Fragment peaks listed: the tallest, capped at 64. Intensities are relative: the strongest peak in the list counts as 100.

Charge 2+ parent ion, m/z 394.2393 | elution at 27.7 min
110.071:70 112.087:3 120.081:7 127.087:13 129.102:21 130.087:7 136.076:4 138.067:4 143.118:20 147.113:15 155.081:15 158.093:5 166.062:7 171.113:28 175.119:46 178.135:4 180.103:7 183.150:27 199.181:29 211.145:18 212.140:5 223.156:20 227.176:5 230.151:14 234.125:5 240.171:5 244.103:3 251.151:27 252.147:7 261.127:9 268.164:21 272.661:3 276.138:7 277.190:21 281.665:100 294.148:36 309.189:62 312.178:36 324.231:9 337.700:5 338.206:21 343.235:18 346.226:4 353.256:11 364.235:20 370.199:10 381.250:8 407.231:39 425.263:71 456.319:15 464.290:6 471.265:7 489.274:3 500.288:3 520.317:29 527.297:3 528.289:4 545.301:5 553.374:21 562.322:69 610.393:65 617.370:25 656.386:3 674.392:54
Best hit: IGPLLM(+15.99)K, 50%; alternatively IGPIIM(+15.99)K, 50%
These differ only by I and L, which have the same mass.
Observed mass: 786.464 Da
Fragment ions (best match): 610.393 = y6-CH4SO; 309.189 = y5 2+; 674.392 = y6; 407.231 = y3; 294.148 = y2; 520.317 = y4; 171.113 = b2; 617.370 = y5; 129.102 = y1-H2O; 277.190 = y5-CH4SO 2+; 553.374 = y5-CH4SO; 268.164 = b3; 143.118 = a2; 343.235 = y3-CH4SO; 147.113 = y1; 456.319 = y4-CH4SO; 230.151 = y2-CH4SO; 353.256 = a4; 324.231 = internal PLL; 381.250 = b4; 276.138 = y2-H2O; 252.147 = y4-NH3 2+; 130.087 = y1-NH3; 471.265 = internal PLLM(+15.99); 240.171 = a3; 337.700 = y6 2+

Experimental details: Protease for the digest: trypsin. These are HCD spectra.